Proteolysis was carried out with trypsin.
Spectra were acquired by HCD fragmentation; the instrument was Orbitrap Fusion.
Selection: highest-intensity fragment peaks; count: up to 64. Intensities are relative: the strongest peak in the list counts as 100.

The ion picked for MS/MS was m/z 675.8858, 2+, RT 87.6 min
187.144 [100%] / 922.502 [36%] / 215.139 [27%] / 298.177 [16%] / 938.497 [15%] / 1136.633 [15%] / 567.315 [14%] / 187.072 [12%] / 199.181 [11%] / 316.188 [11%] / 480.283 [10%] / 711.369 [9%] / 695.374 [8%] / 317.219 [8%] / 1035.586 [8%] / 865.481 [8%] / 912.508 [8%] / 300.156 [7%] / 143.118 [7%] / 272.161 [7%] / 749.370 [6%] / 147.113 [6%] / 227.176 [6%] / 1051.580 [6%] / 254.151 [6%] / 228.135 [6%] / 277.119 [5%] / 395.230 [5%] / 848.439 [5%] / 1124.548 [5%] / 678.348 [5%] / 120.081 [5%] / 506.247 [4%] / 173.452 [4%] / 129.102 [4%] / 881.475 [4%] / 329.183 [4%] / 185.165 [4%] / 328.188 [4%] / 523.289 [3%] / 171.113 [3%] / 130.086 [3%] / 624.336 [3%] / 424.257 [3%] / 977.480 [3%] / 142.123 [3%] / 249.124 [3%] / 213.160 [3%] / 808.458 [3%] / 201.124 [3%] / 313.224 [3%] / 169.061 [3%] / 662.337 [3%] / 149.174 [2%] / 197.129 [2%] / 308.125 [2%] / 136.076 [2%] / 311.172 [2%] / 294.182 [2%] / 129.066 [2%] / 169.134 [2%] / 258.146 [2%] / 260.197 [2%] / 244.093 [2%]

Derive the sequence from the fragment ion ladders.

Neutral precursor mass: 1349.757 Da, from m/z 675.8858 at charge 2+.

y ions, from the C-terminus, starting at water plus a proton (19.018):
y1 147.113: +128.095 = K
y2 260.197: +113.084 = L/I
y3 317.219: +57.022 = G
y4 480.283: +163.064 = Y
y5 567.315: +87.032 = S
y6 695.374: +128.059 = Q
y7 808.458: +113.084 = L/I
y8 865.481: +57.023 = G
y9 922.502: +57.021 = G
y10 1035.586: +113.084 = L/I
y11 1136.633: +101.047 = T
Taking the last y ion from MH+ leaves 214.13 = possibly L/I + T

Series: b; read from: N-terminus; start: a proton (1.007):
b2 215.139: +214.132 = possibly L/I + T
b3 316.188: +101.049 = T

From these steps alone: [gap 214.132]TLGGLQSYGLK. Any L could be I.

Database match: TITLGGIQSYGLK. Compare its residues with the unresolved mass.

TI accounts for the 214.132 gap (calc. 214.132).
Calculated mass 1349.755 Da; observed 1349.757 Da.

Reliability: almost certain, 99%
Annotation:
- 147.113: y1
- 260.197: y2
- 317.219: y3
- 480.283: y4
- 567.315: y5
- 695.374: y6
- 808.458: y7
- 865.481: y8
- 922.502: y9
- 1035.586: y10
- 1136.633: y11
- 215.139: b2
- 316.188: b3
- 129.102: y1-18
- 130.086: y1-17
- 678.348: y6-17
- 197.129: b2-18
- 298.177: b3-18
- 187.144: a2
- 143.118: internal LG-28
- 171.113: internal LG
- 228.135: internal LGG
- 254.151: internal TLG-18
- 272.161: internal TLG
- 308.125: internal SYG
- 311.172: internal IQS-18
- 329.183: internal IQS
- 136.076: immonium Y